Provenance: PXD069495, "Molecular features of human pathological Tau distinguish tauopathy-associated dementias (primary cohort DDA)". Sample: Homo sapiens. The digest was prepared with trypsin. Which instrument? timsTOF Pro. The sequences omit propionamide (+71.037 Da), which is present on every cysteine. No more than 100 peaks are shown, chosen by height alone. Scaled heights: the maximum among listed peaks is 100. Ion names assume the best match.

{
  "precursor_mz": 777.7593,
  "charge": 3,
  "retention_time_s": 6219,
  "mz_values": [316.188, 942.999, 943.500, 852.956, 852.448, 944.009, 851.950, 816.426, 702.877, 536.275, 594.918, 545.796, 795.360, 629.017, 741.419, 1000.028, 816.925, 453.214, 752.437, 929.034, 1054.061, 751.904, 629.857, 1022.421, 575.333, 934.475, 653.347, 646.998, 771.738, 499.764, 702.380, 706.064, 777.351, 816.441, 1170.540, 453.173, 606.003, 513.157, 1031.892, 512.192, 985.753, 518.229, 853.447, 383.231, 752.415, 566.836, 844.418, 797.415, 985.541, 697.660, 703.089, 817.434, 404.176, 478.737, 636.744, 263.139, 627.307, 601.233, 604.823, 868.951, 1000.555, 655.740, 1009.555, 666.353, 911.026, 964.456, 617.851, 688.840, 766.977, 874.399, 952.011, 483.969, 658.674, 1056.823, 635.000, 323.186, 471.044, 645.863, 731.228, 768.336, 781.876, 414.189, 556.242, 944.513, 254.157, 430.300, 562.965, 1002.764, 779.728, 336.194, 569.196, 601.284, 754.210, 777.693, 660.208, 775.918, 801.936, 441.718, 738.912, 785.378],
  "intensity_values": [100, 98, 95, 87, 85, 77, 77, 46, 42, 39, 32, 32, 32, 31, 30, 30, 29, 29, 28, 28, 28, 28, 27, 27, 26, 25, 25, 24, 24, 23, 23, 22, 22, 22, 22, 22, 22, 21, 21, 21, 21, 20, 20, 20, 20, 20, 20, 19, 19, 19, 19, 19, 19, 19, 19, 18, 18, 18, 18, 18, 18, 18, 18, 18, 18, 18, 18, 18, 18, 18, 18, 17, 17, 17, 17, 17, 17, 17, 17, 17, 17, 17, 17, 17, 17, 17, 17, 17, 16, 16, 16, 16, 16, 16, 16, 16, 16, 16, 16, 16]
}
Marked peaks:
- y3 +PSL, 316.188
- b10++, 545.796
- b13++ +IEA, 702.380
- b14++ +V, 751.904
- b15++ +E, 816.426
- b16++ +A, 851.950
- b18++ +IS, 952.011
- b18-H2O++, 942.999
- b19-NH3++, 1000.028
- b15++ isotope, 816.925
- b15++ 2nd isotope, 817.434
- b16++ isotope, 852.448
- b16++ 2nd isotope, 852.956
- b18-H2O++ isotope, 943.500
- b18-H2O++ 2nd isotope, 944.009
- b18-H2O++ 3rd isotope, 944.513
Matches:
  HGQYGLALHLIEAVEAISLPSL	high
PTMs: none
Molecular formula: C107H171N27O31
Mass error: -3.2 ppm
Backbone bonds with an ion: 7 of 21
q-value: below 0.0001
From protein: Rab3 GTPase-activating protein non-catalytic subunit (RAB3GAP2, Q9H2M9)
Position in protein: 1372-1393